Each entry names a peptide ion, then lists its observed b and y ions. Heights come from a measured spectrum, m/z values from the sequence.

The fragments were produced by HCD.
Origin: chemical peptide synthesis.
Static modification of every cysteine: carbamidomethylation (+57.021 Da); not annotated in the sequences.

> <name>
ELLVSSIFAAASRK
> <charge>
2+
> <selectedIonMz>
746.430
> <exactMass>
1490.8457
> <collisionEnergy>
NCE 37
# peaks
147.113 | 40 (y1)
243.134 | 739 (b2)
303.214 | 20 (y2)
356.218 | 310 (b3)
390.246 | 40 (y3)
455.286 | 40 (b4)
461.283 | 80 (y4)
519.291 | 30 (y10(2+))
532.320 | 110 (y5)
603.357 | 190 (y6)
625.367 | 20 (y12(2+))
750.426 | 460 (y7)
863.510 | 180 (y8)
950.542 | 310 (y9)
1037.574 | 999 (y10)
1136.642 | 430 (y11)
1249.726 | 150 (y12)
END

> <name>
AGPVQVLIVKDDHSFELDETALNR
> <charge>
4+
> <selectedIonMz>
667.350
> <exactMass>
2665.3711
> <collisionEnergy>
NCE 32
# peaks
129.066 | 260 (b2)
175.119 | 250 (y1)
226.119 | 200 (b3)
287.669 | 40 (y5(2+))
289.162 | 250 (y2)
325.187 | 440 (b4)
402.246 | 709 (y3)
473.283 | 889 (y4)
552.314 | 40 (b6)
574.331 | 999 (y5)
703.373 | 549 (y6)
738.718 | 30 (y19(3+))
773.860 | 30 (y13(2+))
814.427 | 40 (y21(3+))
818.400 | 669 (y7)
831.374 | 60 (y14(2+))
895.421 | 190 (y15(2+))
931.484 | 330 (y8)
944.955 | 200 (y16(2+))
982.510 | 40 (b18(2+))
1001.497 | 180 (y17(2+))
1058.039 | 180 (y18(2+))
1060.527 | 210 (y9)
1107.574 | 140 (y19(2+))
1171.603 | 40 (y20(2+))
1207.595 | 120 (y10)
1294.627 | 100 (y11)
END

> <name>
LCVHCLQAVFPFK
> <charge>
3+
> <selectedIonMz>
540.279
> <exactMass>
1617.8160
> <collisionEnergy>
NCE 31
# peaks
147.113 | 210 (y1)
274.122 | 170 (b2)
294.181 | 130 (y2)
335.644 | 80 (b5(2+))
391.234 | 999 (y3)
392.186 | 50 (b6(2+))
456.215 | 110 (b7(2+))
491.733 | 60 (b8(2+))
510.249 | 100 (b4)
538.302 | 609 (y4)
541.268 | 20 (b9(2+))
614.802 | 10 (b10(2+))
623.824 | 260 (y10(2+))
637.371 | 230 (y5)
670.280 | 240 (b5)
673.358 | 110 (y11(2+))
708.408 | 420 (y6)
753.373 | 300 (y12(2+))
783.364 | 150 (b6)
836.466 | 140 (y7)
911.423 | 80 (b7)
949.551 | 50 (y8)
982.460 | 150 (b8)
1081.528 | 40 (b9)
1109.581 | 110 (y9)
1246.640 | 20 (y10)
END

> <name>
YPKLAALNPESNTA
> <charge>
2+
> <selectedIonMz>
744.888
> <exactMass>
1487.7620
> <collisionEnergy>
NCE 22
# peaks
191.103 | 363 (y2)
261.123 | 30 (b2)
305.146 | 76 (y3)
389.218 | 76 (b3)
392.178 | 121 (y4)
502.302 | 76 (b4)
521.220 | 15 (y5)
549.303 | 91 (b10(2+))
573.340 | 182 (b5)
592.819 | 76 (b11(2+))
618.273 | 757 (y6)
644.377 | 121 (b6)
649.841 | 545 (b12(2+))
663.357 | 91 (y13(2+))
700.364 | 999 (b13(2+))
732.316 | 288 (y7)
757.461 | 530 (b7)
845.400 | 45 (y8)
871.504 | 726 (b8)
916.437 | 91 (y9)
987.474 | 30 (y10)
1097.599 | 227 (b10)
1100.558 | 30 (y11)
1184.631 | 136 (b11)
1228.653 | 30 (y12)
1298.674 | 136 (b12)
END

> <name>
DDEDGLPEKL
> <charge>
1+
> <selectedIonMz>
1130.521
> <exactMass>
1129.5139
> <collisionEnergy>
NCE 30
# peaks
231.061 | 30 (b2)
260.197 | 330 (y2)
360.104 | 40 (b3)
389.239 | 60 (y3)
475.131 | 20 (b4)
486.292 | 999 (y4)
532.152 | 150 (b5)
599.376 | 30 (y5)
645.236 | 60 (b6)
656.398 | 90 (y6)
742.289 | 20 (b7)
771.425 | 30 (y7)
900.467 | 50 (y8)
1015.494 | 30 (y9)
END

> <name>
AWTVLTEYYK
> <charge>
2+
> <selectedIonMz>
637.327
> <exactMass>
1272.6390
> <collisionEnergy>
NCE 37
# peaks
147.113 | 420 (y1)
258.124 | 999 (b2)
310.176 | 769 (y2)
359.171 | 210 (b3)
473.239 | 699 (y3)
602.282 | 330 (y4)
703.330 | 629 (y5)
801.414 | 20 (b7)
816.414 | 739 (y6)
915.482 | 350 (y7)
1016.530 | 470 (y8)
END

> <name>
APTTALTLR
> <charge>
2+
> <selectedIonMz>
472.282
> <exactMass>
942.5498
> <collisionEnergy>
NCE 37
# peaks
169.097 | 260 (b2)
175.119 | 240 (y1)
270.145 | 40 (b3)
288.203 | 60 (y2)
371.193 | 40 (b4)
389.251 | 200 (y3)
436.764 | 70 (y8(2+))
502.335 | 380 (y4)
573.372 | 529 (y5)
674.420 | 879 (y6)
775.467 | 999 (y7)
872.520 | 80 (y8)
END

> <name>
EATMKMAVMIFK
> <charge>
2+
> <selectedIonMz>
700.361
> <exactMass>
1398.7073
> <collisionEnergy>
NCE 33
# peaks
147.113 | 509 (y1)
201.087 | 230 (b2)
294.181 | 999 (y2)
302.135 | 360 (b3)
407.265 | 190 (y3)
431.712 | 20 (b8(2+))
484.277 | 170 (y8(2+))
538.306 | 230 (y4)
549.797 | 90 (y9(2+))
600.321 | 190 (y10(2+))
635.840 | 100 (y11(2+))
637.374 | 120 (y5)
692.311 | 190 (b6)
708.411 | 280 (y6)
763.348 | 150 (b7)
839.452 | 609 (y7)
862.416 | 290 (b8)
967.547 | 410 (y8)
993.457 | 320 (b9)
1098.587 | 170 (y9)
1106.541 | 120 (b10)
1199.635 | 90 (y10)
1253.609 | 20 (b11)
END